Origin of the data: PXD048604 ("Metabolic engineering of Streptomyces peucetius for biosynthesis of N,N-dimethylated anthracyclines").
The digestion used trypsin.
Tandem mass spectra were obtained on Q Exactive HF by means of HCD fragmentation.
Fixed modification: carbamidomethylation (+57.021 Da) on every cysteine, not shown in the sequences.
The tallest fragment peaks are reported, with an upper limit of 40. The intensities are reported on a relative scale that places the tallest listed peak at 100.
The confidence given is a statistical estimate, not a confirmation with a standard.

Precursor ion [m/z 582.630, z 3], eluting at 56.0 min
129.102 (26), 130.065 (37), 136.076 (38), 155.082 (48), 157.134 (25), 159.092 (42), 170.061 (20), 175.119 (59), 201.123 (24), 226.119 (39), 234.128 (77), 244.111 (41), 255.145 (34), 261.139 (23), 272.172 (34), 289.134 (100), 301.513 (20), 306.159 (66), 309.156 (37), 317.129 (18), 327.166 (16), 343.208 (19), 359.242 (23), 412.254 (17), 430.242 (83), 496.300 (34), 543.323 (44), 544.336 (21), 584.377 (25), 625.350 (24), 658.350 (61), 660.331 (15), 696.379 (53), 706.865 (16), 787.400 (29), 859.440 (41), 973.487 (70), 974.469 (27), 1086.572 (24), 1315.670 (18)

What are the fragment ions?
[(175.119, "y1"), (359.242, "y3"), (496.300, "y4"), (625.350, "y5"), (696.379, "y6"), (859.440, "y7"), (973.487, "y8"), (1086.572, "y9"), (1315.670, "y12"), (658.350, "y12^2"), (706.865, "y13^2"), (306.159, "a2"), (226.119, "internal-PGA"), (327.166, "internal-PGAT"), (136.076, "Imm-Y"), (159.092, "Imm-W")]

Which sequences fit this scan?
WFPGATLNYAEHALR
Reliability: very strong, 99%
Likely also present: LAPSFGGVNLEDISAPR (3+), giving y2 272.172, y3 343.208, y4 430.242, y5 543.323, y7 787.400